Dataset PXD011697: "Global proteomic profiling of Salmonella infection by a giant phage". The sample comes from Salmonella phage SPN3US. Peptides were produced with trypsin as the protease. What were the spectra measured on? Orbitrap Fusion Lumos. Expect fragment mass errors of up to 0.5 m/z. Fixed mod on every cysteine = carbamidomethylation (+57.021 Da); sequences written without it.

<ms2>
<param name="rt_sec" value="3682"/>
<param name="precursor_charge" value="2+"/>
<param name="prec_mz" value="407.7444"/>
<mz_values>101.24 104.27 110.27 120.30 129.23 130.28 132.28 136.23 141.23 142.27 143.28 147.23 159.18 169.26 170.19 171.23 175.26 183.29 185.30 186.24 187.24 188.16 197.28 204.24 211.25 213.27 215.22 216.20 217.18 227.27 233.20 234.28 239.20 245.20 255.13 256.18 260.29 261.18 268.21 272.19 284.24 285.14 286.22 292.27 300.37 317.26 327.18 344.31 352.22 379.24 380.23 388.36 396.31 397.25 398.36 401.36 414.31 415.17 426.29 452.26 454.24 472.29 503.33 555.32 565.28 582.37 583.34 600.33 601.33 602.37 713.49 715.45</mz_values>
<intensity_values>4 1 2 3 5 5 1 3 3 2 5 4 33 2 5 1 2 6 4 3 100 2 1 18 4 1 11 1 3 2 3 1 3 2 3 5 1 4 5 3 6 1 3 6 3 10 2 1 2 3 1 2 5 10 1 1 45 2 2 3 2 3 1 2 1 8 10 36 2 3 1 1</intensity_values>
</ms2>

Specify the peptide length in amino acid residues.
Length: 7 residues.

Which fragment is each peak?
129.23  y1-H2O
147.23  y1
159.18  Imm-W
187.24  a2
204.24  y2
215.22  b2
317.26  y3
396.31  y4-H2O
397.25  y4-NH3
398.36  y4-NH3 isotope
414.31  y4
415.17  y4 isotope
582.37  y5-H2O
583.34  y5-NH3
600.33  y5
601.33  y5 isotope

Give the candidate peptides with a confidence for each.
1) TLWPLGK, firm

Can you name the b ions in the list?
b2.